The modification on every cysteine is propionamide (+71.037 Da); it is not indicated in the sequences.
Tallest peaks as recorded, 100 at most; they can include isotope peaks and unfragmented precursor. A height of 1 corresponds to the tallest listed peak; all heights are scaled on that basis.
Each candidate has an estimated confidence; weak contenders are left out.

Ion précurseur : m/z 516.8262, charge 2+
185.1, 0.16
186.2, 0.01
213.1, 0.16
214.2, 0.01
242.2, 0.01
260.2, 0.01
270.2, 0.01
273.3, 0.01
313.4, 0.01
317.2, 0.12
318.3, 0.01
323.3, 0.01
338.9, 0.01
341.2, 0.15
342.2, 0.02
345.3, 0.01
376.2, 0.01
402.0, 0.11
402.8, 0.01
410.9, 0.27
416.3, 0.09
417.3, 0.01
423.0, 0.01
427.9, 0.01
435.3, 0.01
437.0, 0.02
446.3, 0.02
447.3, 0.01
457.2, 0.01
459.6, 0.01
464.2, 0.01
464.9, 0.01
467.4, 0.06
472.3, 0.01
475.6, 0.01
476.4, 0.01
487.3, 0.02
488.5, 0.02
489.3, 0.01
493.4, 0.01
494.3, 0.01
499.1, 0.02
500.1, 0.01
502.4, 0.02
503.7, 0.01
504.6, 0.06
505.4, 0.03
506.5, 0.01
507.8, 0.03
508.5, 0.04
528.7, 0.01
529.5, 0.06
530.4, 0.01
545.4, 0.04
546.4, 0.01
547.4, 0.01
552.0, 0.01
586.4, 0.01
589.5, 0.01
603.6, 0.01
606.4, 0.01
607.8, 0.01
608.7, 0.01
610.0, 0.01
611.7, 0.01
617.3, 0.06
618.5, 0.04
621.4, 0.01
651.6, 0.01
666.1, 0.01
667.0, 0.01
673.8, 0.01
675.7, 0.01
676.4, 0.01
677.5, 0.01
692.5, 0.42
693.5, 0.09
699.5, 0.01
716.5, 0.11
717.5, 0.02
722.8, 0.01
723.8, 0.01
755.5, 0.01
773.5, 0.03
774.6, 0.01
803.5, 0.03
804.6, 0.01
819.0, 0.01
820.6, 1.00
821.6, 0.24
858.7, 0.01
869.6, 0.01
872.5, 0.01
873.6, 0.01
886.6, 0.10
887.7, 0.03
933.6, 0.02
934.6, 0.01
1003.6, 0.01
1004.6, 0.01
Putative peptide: VIQYLVGLK
Conf.: confident
Next best: none
Modified residues: none
Elemental formula: C50H85N11O12
Calculated mass: 1031.6379 Da
Precursor error: -0.1 ppm
Explained intensity: 80%
Backbone bonds with an ion: 8 of 8
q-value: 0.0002
Measured neutral mass: 1031.638 Da
Fragment annotation:
y7	820.6
y6	692.5
y7 2+	410.9
y7 M+1	821.6
a2	185.1
b2	213.1
b3	341.2
y3	317.2
b6	716.5
b8	886.6
y4	416.3
y6 M+1	693.5
b5	617.3
y8 2+	467.4
y5	529.5
b7	773.5
b8 M+1	887.7
y7-NH3	803.5
parent-H2O 2+	507.8
y8	933.6
b6 M+1	717.5
y7-NH3 M+1	804.6
y4 M+1	417.3
b7 M+1	774.6
y5 M+1	530.4
y8 M+1	934.6

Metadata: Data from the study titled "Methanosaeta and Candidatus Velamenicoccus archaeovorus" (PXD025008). Sample details: run type: fraction series; organism: Methanosaeta and Candidatus Velamenicoccus archaeovorus (enrichment culture); material: cells; medium: methanogenic medium with limonene as carbon source; extract: 10 000 S pellet (10kS cells); fraction: gel slice 02. Peptides were produced with trypsin as the protease. Acquisition: CID on LTQ Orbitrap Velos. Fragments were measured at unit resolution, so match them within 0.5 m/z.